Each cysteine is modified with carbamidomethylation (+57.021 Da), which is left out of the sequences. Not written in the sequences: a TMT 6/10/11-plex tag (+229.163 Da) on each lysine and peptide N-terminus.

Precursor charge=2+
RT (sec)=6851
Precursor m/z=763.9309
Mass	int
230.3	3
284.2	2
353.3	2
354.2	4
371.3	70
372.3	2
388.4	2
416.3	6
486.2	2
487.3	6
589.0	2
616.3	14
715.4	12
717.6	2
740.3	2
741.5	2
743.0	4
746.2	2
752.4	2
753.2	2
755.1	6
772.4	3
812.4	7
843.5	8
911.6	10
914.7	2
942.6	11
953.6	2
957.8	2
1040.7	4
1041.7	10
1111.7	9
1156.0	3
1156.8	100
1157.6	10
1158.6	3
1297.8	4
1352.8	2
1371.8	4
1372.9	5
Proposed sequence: WAEVGAVVDPVR, probability 99%
Modified residues: only the fixed ones | Formula: C67[13C]4H112N17[15N]O19 | Calculated monoisotopic mass: 1525.8456 Da | Cleavages seen: 10 of 11 | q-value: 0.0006 | Protein's organism: Paratrimastix pyriformis | Specificity: one end was not made by the enzyme | Order not fixed by the main ion series: P10-V11
Fragment assignments: y3-H2O at 353.3, y3-NH3 at 354.2, y3 at 371.3, y3 M+1 at 372.3, b1 at 416.3, y4 at 486.2, b2 at 487.3, b3 at 616.3, b4 at 715.4, precursor-H2O(2+) at 755.1, b5 at 772.4, y8 at 812.4, b6 at 843.5, y9 at 911.6, b7 at 942.6, y10 at 1040.7, b8 at 1041.7, y11 at 1111.7, b9 at 1156.8, b9 M+1 at 1157.6, b11 at 1352.8

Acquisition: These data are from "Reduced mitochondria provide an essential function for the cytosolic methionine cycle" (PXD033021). The specimen is from Paratrimastix pyriformis. Protein cleavage by trypsin. Which instrument and fragmentation? Orbitrap Fusion and CID. MS2 resolution: low (0.5 m/z tolerance).